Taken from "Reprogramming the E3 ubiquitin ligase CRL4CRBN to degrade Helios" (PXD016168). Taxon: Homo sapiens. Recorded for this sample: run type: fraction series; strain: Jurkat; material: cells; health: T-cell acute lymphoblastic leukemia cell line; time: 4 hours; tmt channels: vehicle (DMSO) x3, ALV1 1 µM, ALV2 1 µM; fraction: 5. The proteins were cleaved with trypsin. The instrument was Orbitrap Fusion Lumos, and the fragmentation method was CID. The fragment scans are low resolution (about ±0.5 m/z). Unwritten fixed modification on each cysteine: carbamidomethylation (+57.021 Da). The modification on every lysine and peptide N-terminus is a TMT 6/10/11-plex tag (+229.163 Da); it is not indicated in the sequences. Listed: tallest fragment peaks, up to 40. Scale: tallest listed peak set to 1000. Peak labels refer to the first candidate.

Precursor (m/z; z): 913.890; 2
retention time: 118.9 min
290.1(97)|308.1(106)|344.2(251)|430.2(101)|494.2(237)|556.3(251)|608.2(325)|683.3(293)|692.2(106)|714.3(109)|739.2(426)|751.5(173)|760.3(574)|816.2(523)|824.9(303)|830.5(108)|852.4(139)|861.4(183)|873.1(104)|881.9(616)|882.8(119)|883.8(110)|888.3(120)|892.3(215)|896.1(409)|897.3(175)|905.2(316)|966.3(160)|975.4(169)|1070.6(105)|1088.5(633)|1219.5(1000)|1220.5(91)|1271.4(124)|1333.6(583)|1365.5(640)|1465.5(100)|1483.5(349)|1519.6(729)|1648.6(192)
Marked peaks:
| m/z | ion |
|---|---|
| 308.1 | y2 +EC |
| 494.2 | y3 +W |
| 608.2 | y4 +N |
| 739.2 | y5 +M |
| 852.4 | y6 +L |
| 966.3 | y7 +N |
| 1271.4 | y10 +GTM[Oxidation] |
| 1483.5 | y12 +PD |
| 344.2 | b1 +N |
| 556.3 | b3 +PD |
| 714.3 | b5 +GT |
| 861.4 | b6 +M[Oxidation] |
| 975.4 | b7 +N |
| 1088.5 | b8 +L |
| 1219.5 | b9 +M |
| 1333.6 | b10 +N |
| 1519.6 | b11 +W |
| 1648.6 | b12 +E |
| 290.1 | y2-H2O |
| 1465.5 | y12-H2O |
| 1070.6 | b8-H2O |
| 905.2 | prec-H2O²⁺ |
| 1220.5 | b9+i |
Leading candidate: NPDGTM[Oxidation]NLMNWEC
Estimated probability: 99%
Other contenders: none
Mods: oxidation on M6 | Calculated mass: 1825.7636 Da | Intensity explained: 59% | From protein: SUMO-conjugating enzyme UBC9 (UBE2I, P63279) | Species: Homo sapiens | Specificity: one end was not made by the enzyme | Order not shown by the fragments: P2-D3, G4-T5